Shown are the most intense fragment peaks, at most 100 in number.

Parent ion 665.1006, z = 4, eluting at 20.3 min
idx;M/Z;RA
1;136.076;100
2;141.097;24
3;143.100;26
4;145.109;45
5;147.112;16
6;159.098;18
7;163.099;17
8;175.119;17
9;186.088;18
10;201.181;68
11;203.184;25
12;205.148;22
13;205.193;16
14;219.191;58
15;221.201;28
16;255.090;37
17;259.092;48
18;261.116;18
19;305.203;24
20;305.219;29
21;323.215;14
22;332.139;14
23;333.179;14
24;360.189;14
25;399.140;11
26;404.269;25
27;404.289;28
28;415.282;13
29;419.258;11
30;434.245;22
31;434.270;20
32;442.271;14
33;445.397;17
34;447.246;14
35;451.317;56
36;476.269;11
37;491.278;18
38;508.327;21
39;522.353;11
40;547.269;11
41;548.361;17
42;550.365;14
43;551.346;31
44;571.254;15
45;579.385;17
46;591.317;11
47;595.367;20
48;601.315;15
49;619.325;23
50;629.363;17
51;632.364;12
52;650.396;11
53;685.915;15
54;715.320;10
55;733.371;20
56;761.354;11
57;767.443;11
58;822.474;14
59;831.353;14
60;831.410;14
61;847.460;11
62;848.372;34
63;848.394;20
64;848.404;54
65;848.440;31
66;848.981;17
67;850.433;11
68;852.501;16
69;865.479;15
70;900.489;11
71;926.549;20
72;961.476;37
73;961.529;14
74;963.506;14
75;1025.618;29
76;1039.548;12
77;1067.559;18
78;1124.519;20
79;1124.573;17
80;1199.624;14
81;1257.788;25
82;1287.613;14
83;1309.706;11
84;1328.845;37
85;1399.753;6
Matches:
- [iTRAQ8plex]-EGQNDIYYITGESK[iTRAQ8plex]K[iTRAQ8plex] (0.99)
Chemical formula: C97[13C]21H189N28[15N]3O37; Share of listed intensity explained: 23%; Cleavages seen: 9 of 14
Annotation:
136.076	imm(Y)
451.317	y1
848.404	b5
961.476	b6
619.325	b3
434.245	b1
733.371	b4
491.278	b2
848.981	y9 2+
1124.573	b7
601.315	b3-H2O
685.915	y7 2+
1287.613	b8
767.443	y8 2+

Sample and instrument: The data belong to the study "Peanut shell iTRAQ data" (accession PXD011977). This sample is of Arachis hypogaea origin. Sample details: run type: fraction series; material: shell; extract: high-pH reversed-phase peptide fraction; itraq channels: mixed treatment conditions. The proteins underwent trypsin digestion. Recorded on TripleTOF 5600.